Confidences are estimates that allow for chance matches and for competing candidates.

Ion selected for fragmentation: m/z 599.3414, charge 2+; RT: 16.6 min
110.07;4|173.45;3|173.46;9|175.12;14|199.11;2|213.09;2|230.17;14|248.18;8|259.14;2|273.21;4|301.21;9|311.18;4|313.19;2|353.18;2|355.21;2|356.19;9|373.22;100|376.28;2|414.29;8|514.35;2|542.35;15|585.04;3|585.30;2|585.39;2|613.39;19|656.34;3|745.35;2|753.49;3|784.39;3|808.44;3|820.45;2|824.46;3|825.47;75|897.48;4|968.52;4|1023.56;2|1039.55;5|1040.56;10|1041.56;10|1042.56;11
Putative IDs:
1. (tmt)-ALQAPDPTR	99%
Modifications: a TMT 6/10/11-plex tag on the N-terminus; Elemental formula: C49[13C]4H89N14[15N]O16; Precursor mass error: -2.8 ppm; Share of listed intensity explained: 78%; Bond coverage: 6 of 8; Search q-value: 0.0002; Measured neutral mass: 1196.668 Da; Order taken from the database: P5-D6, P7-T8
Fragment matches:
373.22: y3
825.47: b6
613.39: b4
542.35: b3
175.12: y1
230.17: whole tag
301.21: b1
356.19: y3-NH3
414.29: b2
897.48: y8
273.21: a1
784.39: y7
656.34: y6
808.44: b6-NH3
585.30: y5
514.35: a3
585.39: a4
313.19: int. LQA
1023.56: b8
355.21: y3-H2O
199.11: int. PT
213.09: int. PD
259.14: y2-NH3

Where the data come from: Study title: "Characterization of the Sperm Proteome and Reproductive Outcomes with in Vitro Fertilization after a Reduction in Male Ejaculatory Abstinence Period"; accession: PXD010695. Species sampled: Homo sapiens. Sample details: material: sperm from semen; clinical group: normal. The proteins were cleaved with trypsin. The instrument in this experiment was Orbitrap Fusion; ions were fragmented by HCD.